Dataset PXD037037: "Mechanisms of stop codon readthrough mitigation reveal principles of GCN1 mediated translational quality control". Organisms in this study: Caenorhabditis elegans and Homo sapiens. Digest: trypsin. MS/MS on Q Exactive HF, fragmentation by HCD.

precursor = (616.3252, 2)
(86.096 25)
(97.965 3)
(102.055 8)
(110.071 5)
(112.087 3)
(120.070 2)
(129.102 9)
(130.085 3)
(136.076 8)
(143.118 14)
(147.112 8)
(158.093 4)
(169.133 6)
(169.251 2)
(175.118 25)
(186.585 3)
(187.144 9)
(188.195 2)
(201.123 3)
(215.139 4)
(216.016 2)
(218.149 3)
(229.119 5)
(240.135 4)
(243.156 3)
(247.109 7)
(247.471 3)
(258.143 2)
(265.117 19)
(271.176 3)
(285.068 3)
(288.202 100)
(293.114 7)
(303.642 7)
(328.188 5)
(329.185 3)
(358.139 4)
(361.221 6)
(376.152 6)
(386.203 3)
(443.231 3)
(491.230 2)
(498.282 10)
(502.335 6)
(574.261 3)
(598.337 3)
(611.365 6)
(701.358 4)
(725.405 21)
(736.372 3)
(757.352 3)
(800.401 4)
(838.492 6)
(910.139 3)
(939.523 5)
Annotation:
175.118,y(1)
361.221,y(2)
498.282,y(3)
611.365,y(4)
725.405,y(5)
838.492,y(6)
939.523,y(7)
293.114,b(2)
158.093,y(1)-NH3
376.152,b(3)-H2O
102.055,a(1)
265.117,a(2)
329.185,internal-TIN
86.096,L/I immonium
110.071,H immonium
112.087,R-NH3 immonium
136.076,Y immonium
Shortlist:
1. EYTINIHK(cm)R, fair, 75%